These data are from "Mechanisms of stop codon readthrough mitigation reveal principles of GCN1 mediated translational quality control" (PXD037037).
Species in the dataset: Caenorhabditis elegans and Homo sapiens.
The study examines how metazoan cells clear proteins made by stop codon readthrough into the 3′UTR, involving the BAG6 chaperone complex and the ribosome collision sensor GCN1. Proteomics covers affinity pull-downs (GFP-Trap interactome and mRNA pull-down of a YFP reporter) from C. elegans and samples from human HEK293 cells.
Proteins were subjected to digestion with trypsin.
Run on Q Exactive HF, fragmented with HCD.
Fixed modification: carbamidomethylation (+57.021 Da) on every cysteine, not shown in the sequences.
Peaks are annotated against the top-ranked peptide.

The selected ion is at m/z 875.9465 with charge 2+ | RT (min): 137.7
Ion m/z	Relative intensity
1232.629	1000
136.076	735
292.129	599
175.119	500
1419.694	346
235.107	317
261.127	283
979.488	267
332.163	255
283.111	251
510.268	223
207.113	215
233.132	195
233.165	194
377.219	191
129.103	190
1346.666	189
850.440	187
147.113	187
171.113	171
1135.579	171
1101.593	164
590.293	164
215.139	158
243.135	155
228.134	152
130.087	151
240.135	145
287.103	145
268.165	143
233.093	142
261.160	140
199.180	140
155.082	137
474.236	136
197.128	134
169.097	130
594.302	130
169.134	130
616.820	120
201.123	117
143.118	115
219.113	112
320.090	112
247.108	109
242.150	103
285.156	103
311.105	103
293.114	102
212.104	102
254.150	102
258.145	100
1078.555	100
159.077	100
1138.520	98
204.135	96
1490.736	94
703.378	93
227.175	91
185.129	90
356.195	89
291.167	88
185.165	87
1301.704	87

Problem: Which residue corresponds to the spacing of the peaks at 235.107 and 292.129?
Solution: The step is 57.022; glycine (G) has residue mass 57.021 and matches it.

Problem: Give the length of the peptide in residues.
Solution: Residue count: 16.

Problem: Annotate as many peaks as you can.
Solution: y1 at 175.12; y5 at 590.29; y6 at 703.38; y7 at 850.44; y8 at 979.49; y9 at 1078.56; y10 at 1135.58; y11 at 1232.63; y11(2+) at 616.82; y12 at 1346.67; b2 at 235.11; b3 at 292.13; a2 at 207.11; int. AGL at 242.15; int. PGV at 254.15; int. GLN at 285.16; int. AGLN at 356.20; imm. Y at 136.08

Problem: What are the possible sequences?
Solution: YAGLNPGVEFISNVDR (0.99)

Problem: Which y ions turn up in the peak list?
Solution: y1, y5, y6, y7, y8, y9, y10, y11 and y12.

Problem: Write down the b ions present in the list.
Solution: b2 and b3.

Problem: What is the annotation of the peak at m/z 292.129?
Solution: Peak m/z 292.129 -> b3: the first 3 residues (YAG), charge 1+.